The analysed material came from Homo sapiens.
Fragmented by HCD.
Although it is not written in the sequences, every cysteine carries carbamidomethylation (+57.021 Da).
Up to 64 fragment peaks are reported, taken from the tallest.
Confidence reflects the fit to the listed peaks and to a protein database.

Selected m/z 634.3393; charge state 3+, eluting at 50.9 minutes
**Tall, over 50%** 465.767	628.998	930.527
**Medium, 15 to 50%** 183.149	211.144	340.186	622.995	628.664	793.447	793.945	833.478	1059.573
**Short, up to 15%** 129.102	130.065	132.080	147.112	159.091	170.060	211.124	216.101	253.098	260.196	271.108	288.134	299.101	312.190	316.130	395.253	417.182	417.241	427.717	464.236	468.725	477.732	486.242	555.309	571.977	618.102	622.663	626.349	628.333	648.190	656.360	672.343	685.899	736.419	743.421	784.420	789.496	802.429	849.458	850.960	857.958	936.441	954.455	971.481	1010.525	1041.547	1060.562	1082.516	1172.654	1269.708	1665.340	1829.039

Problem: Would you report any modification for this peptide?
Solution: No modification to report.

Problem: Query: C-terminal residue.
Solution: Lysine, written K.

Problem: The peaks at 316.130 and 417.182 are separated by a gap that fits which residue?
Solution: A residue mass of 101.048, that of threonine (T), matches the observed gap of 101.052.

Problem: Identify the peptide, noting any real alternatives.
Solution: WETSKPLEPPSEFIIK (very high)

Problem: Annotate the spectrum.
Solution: 129.102 -> y1-H2O+ | 147.112 -> y1+ | 159.091 -> immonium W | 183.149 -> int PL-CO | 211.144 -> int PL | 260.196 -> y2+ | 288.134 -> a2+ | 316.130 -> b2+ | 340.186 -> int PLE | 417.182 -> b3+ | 417.241 -> y7++ | 465.767 -> y8++ | 477.732 -> b8-NH3++ | 486.242 -> b8++ | 626.349 -> y11-H2O++ | 628.333 -> precursor-H2O+++ | 628.664 -> precursor-NH3+++ | 628.998 -> precursor-NH3+++ iso1 | 736.419 -> y6+ | 793.447 -> y14++ | 833.478 -> y7+ | 849.458 -> y15-NH3++ | 857.958 -> y15++ | 930.527 -> y8+ | 954.455 -> b8-NH3+ | 971.481 -> b8+ | 1041.547 -> y9-H2O+ | 1059.573 -> y9+ | 1172.654 -> y10+ | 1269.708 -> y11+

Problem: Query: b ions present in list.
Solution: b2, b3 and b8.

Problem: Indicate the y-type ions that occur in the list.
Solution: y1, y2, y6, y7, y8, y9, y10, y11, y14 and y15.

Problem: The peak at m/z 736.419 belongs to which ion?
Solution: m/z: 736.419 | Ion: y6+ | Description: the last 6 residues (SEFIIK), charge 1+